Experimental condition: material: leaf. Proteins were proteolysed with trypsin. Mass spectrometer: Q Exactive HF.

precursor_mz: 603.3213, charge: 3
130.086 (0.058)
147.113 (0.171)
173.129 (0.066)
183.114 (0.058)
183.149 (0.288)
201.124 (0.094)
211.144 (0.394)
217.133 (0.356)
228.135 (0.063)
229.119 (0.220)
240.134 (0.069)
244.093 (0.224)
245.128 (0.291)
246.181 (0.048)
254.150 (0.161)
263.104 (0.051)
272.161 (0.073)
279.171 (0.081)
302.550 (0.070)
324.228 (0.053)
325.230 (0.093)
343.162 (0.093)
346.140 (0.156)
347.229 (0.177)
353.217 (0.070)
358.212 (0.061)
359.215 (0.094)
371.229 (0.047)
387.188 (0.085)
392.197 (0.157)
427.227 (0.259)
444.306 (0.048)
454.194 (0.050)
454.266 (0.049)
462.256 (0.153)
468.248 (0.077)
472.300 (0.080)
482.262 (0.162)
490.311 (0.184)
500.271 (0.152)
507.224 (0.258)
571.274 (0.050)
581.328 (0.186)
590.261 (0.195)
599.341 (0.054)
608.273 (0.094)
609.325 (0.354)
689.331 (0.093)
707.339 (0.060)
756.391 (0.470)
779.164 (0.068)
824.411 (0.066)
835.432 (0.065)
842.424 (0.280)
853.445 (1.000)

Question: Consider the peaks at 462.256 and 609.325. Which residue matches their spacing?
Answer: For a gap of 147.069, the match is phenylalanine (F), with residue mass 147.068.

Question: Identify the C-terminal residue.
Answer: Lysine, i.e. K.

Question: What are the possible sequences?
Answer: {"LGTVEVQDLPFFDTVK": "very high"}

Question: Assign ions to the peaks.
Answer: 853.445 (y7); 756.391 (y6); 211.144 (internal LP); 217.133 (internal PF-CO); 609.325 (y5); 245.128 (internal PF); 183.149 (internal LP-CO); 842.424 (b8); 427.227 (y7++); 507.224 (internal PFFD); 244.093 (internal QD); 229.119 (internal VE); 581.328 (b6-H2O); 347.229 (y3); 147.113 (y1); 482.262 (b5-H2O); 254.150 (b3-H2O); 392.197 (internal PFF); 462.256 (y4); 500.271 (b5); 608.273 (internal PFFDT); 201.124 (internal TV); 343.162 (internal VQD); 387.188 (internal GTVE); 272.161 (b3); 353.217 (b4-H2O); 173.129 (internal TV-CO); 824.411 (b8-H2O); 835.432 (y7-H2O); 228.135 (internal VQ); 358.212 (internal LPF); 707.339 (internal PFFDTV); 130.086 (y1-NH3); 183.114 (internal TV-H2O); 599.341 (b6); 263.104 (internal FD); 246.181 (y2); 371.229 (b4)